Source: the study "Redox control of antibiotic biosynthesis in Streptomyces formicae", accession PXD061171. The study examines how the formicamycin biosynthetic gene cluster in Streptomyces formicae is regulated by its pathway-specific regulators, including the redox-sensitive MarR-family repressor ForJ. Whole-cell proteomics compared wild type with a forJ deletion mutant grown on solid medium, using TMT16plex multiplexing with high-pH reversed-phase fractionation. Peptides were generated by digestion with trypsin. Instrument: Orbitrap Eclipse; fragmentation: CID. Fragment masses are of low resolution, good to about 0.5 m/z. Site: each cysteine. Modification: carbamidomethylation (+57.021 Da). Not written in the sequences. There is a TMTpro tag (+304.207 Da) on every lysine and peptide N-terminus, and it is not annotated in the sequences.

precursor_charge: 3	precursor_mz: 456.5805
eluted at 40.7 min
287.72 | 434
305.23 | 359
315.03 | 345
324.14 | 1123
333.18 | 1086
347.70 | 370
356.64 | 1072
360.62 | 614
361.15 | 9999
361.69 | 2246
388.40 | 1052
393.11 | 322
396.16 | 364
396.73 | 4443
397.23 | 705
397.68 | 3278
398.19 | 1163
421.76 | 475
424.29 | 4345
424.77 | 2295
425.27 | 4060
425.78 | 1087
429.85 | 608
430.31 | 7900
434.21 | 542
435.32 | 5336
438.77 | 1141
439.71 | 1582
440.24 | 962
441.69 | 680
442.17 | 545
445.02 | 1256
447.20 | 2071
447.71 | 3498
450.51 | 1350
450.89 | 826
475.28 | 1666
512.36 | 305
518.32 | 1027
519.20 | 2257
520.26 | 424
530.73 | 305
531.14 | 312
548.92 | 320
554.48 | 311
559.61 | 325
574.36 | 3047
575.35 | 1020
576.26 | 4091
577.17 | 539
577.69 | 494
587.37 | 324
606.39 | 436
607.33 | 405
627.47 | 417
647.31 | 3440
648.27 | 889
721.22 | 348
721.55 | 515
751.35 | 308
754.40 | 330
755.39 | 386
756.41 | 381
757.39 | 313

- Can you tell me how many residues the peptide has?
  11 residues in total.

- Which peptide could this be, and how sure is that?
  AVVM(+15.99)AGGEGTR (confidence 0.99)

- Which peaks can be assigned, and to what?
  324.14 is y7 2+, 333.18 is y3, 396.73 is b5 2+, 447.71 is y9 2+, 450.89 is precursor-H2O 3+, 475.28 is b2, 518.32 is b8 2+, 519.20 is y5, 520.26 is y5 isotope, 574.36 is b3, 575.35 is b3 isotope, 576.26 is y6, 577.17 is y6 isotope, 647.31 is y7, 648.27 is y7 isotope, 721.55 is b4

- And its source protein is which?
  Mannose-1-phosphate guanylyltransferase / Phosphomannomutase (KY5_1117c, A0A291Q3S1), residues 3 to 13; it is shared, with other genes numbering 1.

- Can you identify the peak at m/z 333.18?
  The annotation at m/z 333.18 is y3, which stands for the last 3 residues (GTR), charge 1+.

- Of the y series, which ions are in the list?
  y3, y5, y6, y7 and y9.

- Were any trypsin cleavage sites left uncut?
  Missed cleavages: none.